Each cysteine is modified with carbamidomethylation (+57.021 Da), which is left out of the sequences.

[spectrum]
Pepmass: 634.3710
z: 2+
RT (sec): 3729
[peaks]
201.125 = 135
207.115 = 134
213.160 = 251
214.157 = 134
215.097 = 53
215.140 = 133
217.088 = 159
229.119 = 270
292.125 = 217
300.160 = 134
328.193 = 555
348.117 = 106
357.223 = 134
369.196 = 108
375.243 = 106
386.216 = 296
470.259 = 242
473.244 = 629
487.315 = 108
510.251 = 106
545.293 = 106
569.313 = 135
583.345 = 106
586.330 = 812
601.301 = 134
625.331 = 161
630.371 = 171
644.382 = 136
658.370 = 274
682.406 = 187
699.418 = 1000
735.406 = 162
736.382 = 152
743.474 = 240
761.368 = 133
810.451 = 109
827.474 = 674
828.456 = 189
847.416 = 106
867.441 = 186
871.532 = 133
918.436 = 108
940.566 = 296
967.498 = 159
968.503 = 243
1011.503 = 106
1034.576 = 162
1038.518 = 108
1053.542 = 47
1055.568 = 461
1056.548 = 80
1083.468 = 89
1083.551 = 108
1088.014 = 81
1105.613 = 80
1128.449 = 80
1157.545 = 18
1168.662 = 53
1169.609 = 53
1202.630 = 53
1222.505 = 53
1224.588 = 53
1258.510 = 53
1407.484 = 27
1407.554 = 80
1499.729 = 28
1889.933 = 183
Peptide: VLDIQLISPGGR (0.99)
Calculated monoisotopic mass: 1266.7296 Da | Precursor mass error: -1.7 ppm | Bonds covered: 8 of 11 | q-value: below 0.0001
Annotation:
mz,ion
699.418,y7
586.330,y6
827.474,y8
473.244,y5
1055.568,y10
386.216,y4
940.566,y9
229.119,internal LD
213.160,b2
470.259,internal LDIQ
682.406,b6
201.125,internal IS
569.313,y6-NH3
810.451,y8-NH3
1168.662,y11

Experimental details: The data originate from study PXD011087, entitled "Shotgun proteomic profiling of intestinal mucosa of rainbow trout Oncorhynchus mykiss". In terms of species, the sample is from Oncorhynchus mykiss. Sample conditions: material: posterior intestinal mucosa; treatment: Yersinia ruckeri biotype 2 (A7959-11) bath exposure; time: 3 days post exposure; extract: FASP tryptic digest. Peptides were generated by digestion with trypsin. Data were collected on TripleTOF 5600.